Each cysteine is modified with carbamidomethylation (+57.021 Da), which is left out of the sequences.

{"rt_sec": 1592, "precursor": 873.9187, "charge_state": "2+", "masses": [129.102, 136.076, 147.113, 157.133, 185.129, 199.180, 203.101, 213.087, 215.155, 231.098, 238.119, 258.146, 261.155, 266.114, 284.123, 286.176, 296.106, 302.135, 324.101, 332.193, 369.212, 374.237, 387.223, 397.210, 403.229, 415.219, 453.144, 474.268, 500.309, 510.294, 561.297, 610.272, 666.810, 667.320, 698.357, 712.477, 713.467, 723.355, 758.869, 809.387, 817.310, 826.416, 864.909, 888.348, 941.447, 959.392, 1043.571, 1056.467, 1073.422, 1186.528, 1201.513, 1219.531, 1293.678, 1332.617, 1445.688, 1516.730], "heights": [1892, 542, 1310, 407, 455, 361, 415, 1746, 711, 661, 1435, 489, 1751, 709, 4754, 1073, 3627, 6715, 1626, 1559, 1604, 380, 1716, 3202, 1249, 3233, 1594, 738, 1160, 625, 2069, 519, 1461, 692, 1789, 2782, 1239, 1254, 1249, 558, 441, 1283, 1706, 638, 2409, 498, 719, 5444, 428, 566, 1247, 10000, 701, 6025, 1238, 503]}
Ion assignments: 1219.531 [y11], 302.135 [b3], 1332.617 [y12], 1056.467 [y10], 284.123 [b3-H2O], 415.219 [b4], 397.210 [b4-H2O], 941.447 [y9], 561.297 [y6], 129.102 [y1-H2O], 698.357 [y7], 261.155 [y2], 213.087 [b2-H2O], 387.223 [a4], 864.909 [prec-H2O^2], 332.193 [y3], 666.810 [y12^2], 147.113 [y1], 826.416 [y8], 723.355 [y13^2], 758.869 [y14^2], 403.229 [y4], 1201.513 [y11-H2O], 1445.688 [y13], 286.176 [int(TAL)], 474.268 [y5], 231.098 [b2], 510.294 [b5-H2O], 1186.528 [b10], 809.387 [y15^2], 136.076 [immonium Y], 610.272 [y11^2], 1516.730 [y14], 185.129 [int(AL)], 203.101 [a2], 157.133 [int(AL-CO)]
Peptide candidates:
1. ETALLYDDQHSAAANK | 99%
Modified residues: none; Formula: C74H115N21O28; Explained intensity: 77%; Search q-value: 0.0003; Observed mass: 1745.823 Da

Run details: Digestion protease: trypsin. Acquisition was done on Q Exactive HF.